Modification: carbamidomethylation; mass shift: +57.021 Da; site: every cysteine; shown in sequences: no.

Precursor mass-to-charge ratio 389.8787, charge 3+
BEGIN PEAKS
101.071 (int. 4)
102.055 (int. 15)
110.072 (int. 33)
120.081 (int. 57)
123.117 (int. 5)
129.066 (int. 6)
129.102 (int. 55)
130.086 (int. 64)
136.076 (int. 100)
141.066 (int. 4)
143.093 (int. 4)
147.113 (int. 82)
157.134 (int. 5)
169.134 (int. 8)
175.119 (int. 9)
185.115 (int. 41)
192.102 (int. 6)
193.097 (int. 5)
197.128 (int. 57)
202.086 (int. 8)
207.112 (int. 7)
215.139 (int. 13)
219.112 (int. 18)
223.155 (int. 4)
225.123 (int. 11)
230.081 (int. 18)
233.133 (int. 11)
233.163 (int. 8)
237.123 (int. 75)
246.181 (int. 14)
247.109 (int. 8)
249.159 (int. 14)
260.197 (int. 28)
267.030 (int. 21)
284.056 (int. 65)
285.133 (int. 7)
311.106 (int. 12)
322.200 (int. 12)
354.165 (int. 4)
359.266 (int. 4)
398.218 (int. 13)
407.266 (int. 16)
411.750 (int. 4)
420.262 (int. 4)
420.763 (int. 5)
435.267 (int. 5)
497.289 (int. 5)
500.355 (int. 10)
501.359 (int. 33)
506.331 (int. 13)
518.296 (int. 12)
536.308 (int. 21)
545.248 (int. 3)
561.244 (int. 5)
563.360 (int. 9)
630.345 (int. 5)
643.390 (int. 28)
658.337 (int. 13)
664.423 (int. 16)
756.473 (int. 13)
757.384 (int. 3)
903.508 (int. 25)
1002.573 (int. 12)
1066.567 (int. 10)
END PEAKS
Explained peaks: y1 +K 147.113, y2 +V 246.181, y3 +L 359.266, y4 +F 506.331, y5 +H 643.390, y5++ 322.200, y6 +I 756.473, y7 +M[Oxidation] 903.508, y8 +Y 1066.567, y1-H2O 129.102, y1-NH3 130.086, y8-CH4SO 1002.573, b2-H2O 247.109, a2 237.123, int. HF 285.133, int. YM[Oxidation] 311.106, int. IHF 398.218, int. M[Oxidation]IHF 545.248, int. YM[Oxidation]IH 561.244, Imm-H 110.072, Imm-F 120.081, Imm-Y 136.076
What it could be:
1. TYM[Oxidation]IHFLVK - almost certain, 99%
Mods: oxidation on M3 | Monoisotopic mass: 1166.6158 Da | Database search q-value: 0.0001 | Source protein: Basal cell adhesion molecule isoform 1 precursor (bcam, A0AB13A3N4) | Order not shown by the fragments: none

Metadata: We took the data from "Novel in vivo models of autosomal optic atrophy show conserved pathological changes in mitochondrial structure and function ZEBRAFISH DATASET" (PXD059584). Sample source (organism): Danio rerio. Sample details: material: larval heads. Protein digestion was performed with trypsin. Run on Q Exactive. Charge deconvolution was applied to those fragments whose charge was readable.